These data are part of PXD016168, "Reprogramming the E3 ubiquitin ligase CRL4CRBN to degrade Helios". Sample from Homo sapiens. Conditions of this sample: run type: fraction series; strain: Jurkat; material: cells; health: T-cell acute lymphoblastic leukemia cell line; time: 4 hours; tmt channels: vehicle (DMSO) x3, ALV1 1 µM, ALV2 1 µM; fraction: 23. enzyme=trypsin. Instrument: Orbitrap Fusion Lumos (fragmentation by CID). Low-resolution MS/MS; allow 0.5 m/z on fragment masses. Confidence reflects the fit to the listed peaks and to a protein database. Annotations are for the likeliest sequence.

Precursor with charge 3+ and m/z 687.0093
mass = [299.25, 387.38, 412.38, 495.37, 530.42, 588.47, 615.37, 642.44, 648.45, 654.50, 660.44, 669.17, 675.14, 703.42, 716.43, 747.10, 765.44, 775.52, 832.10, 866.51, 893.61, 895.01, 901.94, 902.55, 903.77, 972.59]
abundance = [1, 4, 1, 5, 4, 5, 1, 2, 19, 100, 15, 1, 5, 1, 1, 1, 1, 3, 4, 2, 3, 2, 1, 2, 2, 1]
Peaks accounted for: 387.38 y5^2; 412.38 b2-98; 495.37 y7^2; 588.47 y9^2; 654.50 prec-98^3; 775.52 y13^2; 832.10 y14^2; 972.59 b8-98
Rank 1: [TMT6plex]-S[Phospho]LGSTEGESESRPGK[TMT6plex]
Assignment confidence: strong
Competing matches: -
Chemical formula: C76[13C]8H142N21[15N]2O34P; Theoretical neutral mass: 2058.0036 Da; Precursor mass error: +1.2 ppm; Cleavages seen: 5 of 14; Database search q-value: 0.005; From protein: Regulator of G-protein signaling 14 (RGS14, O43566); Protein positions: 288-302; Protein's organism: Homo sapiens; Neutral mass: 2058.006 Da